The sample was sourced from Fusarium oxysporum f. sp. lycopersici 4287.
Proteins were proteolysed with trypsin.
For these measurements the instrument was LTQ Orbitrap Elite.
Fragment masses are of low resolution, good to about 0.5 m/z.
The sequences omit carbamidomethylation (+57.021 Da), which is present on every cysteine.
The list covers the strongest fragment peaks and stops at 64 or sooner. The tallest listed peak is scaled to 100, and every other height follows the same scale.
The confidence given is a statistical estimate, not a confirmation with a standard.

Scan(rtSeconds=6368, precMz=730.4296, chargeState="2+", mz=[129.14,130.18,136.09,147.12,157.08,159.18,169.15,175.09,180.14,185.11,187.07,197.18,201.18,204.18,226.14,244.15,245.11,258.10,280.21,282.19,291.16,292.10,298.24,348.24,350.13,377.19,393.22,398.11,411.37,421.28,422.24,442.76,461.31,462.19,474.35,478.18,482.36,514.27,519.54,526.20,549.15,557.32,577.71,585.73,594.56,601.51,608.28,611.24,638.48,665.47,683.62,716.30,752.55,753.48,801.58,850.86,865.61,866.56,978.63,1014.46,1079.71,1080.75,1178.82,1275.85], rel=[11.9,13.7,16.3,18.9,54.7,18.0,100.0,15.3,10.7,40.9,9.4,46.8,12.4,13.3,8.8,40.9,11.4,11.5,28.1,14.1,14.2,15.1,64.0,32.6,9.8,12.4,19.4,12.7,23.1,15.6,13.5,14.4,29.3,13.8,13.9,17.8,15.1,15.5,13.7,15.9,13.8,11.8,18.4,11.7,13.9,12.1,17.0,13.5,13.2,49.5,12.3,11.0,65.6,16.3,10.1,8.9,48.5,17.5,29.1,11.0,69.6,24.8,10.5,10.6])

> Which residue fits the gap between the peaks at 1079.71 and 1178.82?
The gap equals 99.11 and corresponds to valine (V), which has a residue mass of 99.07.

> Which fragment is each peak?
1079.71  y11
752.55  y8
157.08  a2
665.47  y7
865.61  y9
185.11  b2
348.24  y4
461.31  y5
978.63  y10
1080.75  y11 13C
147.12  y1
866.56  y9 13C
608.28  y6
753.48  y8 13C
482.36  b5
291.16  y3
282.19  b3
130.18  y1-17
204.18  y2
638.48  y13(2+)
129.14  y1-18
1275.85  y13
1178.82  y12
187.07  y2-17

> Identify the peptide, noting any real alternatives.
ALPVTLLSGFLGSGK, probability 0.99

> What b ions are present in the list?
b2, b3 and b5.

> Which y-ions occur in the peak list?
y1, y2, y3, y4, y5, y6, y7, y8, y9, y10, y11, y12 and y13.